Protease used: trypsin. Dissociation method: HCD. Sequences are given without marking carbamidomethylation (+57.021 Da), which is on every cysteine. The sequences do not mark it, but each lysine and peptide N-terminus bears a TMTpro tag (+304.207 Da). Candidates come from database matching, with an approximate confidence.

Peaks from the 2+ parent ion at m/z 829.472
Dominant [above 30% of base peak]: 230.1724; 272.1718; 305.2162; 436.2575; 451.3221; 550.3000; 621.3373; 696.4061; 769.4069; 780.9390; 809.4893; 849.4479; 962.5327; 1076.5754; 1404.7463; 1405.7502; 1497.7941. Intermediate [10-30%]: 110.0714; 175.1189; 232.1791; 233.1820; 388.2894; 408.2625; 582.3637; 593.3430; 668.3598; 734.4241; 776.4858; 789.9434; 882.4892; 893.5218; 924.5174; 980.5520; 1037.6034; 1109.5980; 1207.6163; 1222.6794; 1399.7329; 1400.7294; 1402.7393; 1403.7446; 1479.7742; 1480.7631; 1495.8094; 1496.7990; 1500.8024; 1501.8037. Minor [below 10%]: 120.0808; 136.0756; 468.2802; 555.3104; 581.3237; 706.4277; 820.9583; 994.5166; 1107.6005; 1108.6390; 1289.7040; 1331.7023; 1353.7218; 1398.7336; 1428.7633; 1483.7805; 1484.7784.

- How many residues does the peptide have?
  Residues: 9.

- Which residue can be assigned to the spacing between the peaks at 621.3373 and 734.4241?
  The spacing comes out at 113.0868. That corresponds to leucine or isoleucine (L/I), residue mass 113.0841.

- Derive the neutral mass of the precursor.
  1656.929 Da, which is the difference m/z − 1.00728 multiplied by 2.

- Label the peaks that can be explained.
  - 451.3221: y(1)
- 582.3637: y(2)
- 696.4061: y(3)
- 809.4893: y(4)
- 924.5174: y(5)
- 1037.6034: y(6)
- 1108.6390: y(7)
- 1222.6794: y(8)
- 436.2575: b(1)
- 550.3000: b(2)
- 621.3373: b(3)
- 734.4241: b(4)
- 849.4479: b(5)
- 962.5327: b(6)
- 1076.5754: b(7)
- 1207.6163: b(8)
- 408.2625: a(1)
- 593.3430: a(3)
- 706.4277: a(4)
- 820.9583: parent-NH3^2
- 305.2162: intact tag

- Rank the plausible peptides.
  MNALDLNMK
Probability: 99%

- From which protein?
  Heme oxygenase 2 (HMOX2, P30519), residues 206 to 214.

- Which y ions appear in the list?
  y1, y2, y3, y4, y5, y6, y7 and y8.